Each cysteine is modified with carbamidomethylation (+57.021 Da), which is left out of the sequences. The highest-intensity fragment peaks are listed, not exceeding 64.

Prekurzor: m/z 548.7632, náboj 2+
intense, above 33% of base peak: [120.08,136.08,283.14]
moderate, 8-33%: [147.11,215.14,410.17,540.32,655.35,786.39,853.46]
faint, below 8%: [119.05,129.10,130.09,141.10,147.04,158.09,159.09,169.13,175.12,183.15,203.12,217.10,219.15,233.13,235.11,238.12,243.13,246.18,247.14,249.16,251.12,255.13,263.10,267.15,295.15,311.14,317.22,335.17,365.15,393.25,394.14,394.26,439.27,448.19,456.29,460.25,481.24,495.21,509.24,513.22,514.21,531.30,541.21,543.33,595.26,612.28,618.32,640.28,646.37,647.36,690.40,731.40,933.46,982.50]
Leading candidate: YFMN(deam)FFVK
Chance of being right: 99%
Lower-ranked matches: n/a
Modifications: deamidation on N4; Monoisotopic mass: 1095.5099 Da; Precursor mass error: +1.7 ppm; Residues the ladder does not order: none
Labelled peaks:
120.08,immonium F
129.10,y1-H2O
130.09,y1-NH3
136.08,immonium Y
147.11,y1
219.15,FV-CO internal
235.11,N(deam)F-CO internal
246.18,y2
247.14,FV internal
263.10,N(deam)F internal
267.15,FF-CO internal
283.14,a2
295.15,FF internal
311.14,b2
393.25,y3
394.14,FMN(deam) internal
410.17,N(deam)FF internal
509.24,N(deam)FFV internal
540.32,y4
541.21,FMN(deam)F internal
655.35,y5
786.39,y6
933.46,y7

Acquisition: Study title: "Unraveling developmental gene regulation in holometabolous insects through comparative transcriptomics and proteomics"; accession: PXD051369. organism=Bombyx mori. The sample: material: whole animal; time: egg, freshly laid (white); stage: egg. enzyme=trypsin. Measured on Orbitrap Exploris 480 (HCD).